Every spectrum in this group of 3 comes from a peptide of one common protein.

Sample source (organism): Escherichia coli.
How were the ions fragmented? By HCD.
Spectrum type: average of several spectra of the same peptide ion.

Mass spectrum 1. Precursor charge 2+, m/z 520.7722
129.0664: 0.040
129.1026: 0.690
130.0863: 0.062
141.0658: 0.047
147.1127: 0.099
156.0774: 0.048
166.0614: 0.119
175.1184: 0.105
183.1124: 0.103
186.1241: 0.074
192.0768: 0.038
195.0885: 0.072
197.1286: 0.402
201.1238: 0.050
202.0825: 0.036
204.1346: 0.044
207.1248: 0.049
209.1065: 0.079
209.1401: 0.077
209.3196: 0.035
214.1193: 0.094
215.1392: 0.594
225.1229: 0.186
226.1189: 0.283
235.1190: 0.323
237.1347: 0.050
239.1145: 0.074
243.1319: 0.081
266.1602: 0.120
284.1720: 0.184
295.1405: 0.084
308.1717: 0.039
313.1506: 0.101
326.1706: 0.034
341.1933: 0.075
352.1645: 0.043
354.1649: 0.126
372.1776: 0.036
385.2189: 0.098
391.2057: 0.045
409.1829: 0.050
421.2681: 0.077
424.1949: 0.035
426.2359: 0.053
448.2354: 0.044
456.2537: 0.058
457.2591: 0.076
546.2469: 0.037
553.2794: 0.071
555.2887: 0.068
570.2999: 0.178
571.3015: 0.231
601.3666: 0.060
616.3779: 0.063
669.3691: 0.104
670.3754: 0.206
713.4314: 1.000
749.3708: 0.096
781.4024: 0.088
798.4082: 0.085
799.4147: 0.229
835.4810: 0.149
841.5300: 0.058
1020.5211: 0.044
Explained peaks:
129.1026  y1-H2O
130.0863  y1-NH3
147.1127  y1
215.1392  a2
225.1229  b2-H2O
243.1319  b2
266.1602  y2-H2O
284.1720  y2
354.1649  b3-H2O
372.1776  b3
385.2189  y3
424.1949  NATH internal
456.2537  y4
553.2794  y5-NH3
570.2999  y5
669.3691  y6
798.4082  y7
Best candidate: ELEVNATHK
Conf.: 99%

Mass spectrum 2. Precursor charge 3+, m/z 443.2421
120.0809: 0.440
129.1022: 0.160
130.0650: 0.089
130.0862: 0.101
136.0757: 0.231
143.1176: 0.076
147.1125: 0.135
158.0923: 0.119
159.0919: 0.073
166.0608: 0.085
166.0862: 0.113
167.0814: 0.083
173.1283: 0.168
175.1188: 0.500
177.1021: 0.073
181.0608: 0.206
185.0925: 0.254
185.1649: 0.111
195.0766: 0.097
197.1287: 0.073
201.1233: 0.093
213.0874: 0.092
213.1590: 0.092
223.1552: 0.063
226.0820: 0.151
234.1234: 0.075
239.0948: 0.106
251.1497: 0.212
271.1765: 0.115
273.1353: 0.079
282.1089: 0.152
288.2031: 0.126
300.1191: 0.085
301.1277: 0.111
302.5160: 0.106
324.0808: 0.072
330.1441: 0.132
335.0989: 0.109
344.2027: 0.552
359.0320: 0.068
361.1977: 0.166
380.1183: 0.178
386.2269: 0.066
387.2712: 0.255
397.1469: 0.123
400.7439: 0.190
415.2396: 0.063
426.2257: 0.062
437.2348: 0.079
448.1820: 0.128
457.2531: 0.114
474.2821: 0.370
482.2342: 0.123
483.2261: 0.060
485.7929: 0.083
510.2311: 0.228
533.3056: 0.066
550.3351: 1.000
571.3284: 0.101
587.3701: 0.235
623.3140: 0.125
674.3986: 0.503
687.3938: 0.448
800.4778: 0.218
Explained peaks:
136.0757  imm Y
158.0923  y1-NH3
175.1188  y1
185.1649  VI-CO internal
213.1590  VI internal
223.1552  LH-CO internal
226.0820  b2-NH3
251.1497  LH internal
271.1765  y2-NH3
273.1353  HY-CO internal
288.2031  y2
301.1277  HY internal
330.1441  a3
344.2027  y5^2
387.2712  y3
397.1469  b4-H2O
400.7439  y6^2
437.2348  p-H2O^3
485.7929  y8^2
510.2311  b5-H2O
533.3056  y4-NH3
550.3351  y4
623.3140  b6-H2O
687.3938  y5
800.4778  y6
Best candidate: QNDGILHYVIR
Conf.: 99%

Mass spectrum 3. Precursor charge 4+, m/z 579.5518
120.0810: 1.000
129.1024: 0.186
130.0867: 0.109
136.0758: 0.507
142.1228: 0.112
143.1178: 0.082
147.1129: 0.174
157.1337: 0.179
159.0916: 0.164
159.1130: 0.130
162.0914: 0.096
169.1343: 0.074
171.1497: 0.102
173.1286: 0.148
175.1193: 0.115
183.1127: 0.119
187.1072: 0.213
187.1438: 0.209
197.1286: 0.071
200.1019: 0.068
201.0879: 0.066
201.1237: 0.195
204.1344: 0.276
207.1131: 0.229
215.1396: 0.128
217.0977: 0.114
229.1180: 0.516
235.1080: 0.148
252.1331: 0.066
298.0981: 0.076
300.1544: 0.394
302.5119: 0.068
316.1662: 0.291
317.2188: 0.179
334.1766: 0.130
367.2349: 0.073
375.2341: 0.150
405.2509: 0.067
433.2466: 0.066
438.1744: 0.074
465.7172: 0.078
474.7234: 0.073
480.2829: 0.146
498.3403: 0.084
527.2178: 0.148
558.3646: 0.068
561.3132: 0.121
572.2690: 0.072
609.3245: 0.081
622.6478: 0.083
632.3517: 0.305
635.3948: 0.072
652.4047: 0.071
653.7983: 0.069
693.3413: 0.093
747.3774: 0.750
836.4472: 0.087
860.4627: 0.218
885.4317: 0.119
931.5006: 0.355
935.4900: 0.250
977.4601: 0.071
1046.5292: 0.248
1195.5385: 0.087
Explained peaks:
120.0810  imm F
129.1024  y1-H2O
130.0867  y1-NH3
136.0758  imm Y
147.1129  y1
159.1130  y3^2
169.1343  VP-CO internal
187.1072  y2-NH3
197.1286  VP internal
204.1344  y2
207.1131  a2
217.0977  b2-H2O
235.1080  b2
252.1331  PPG internal
298.0981  C[+57.0215]H internal
316.1662  b3-H2O
317.2188  y3
334.1766  b3
405.2509  a4
433.2466  b4
480.2829  y4
609.3245  y5
836.4472  y7
Best candidate: FSVVPPGTGIC[+57.0215]HQVNLEYLGK
Conf.: 99%

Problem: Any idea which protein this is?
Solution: Aconitate hydratase A (acnA, P25516).

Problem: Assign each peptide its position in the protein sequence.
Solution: FSVVPPGTGICHQVNLEYLGK (170-190), ELEVNATHK (398-406), QNDGILHYVIR (877-887).

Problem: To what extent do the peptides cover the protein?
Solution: Together they cover 41 out of 891 residues (5%).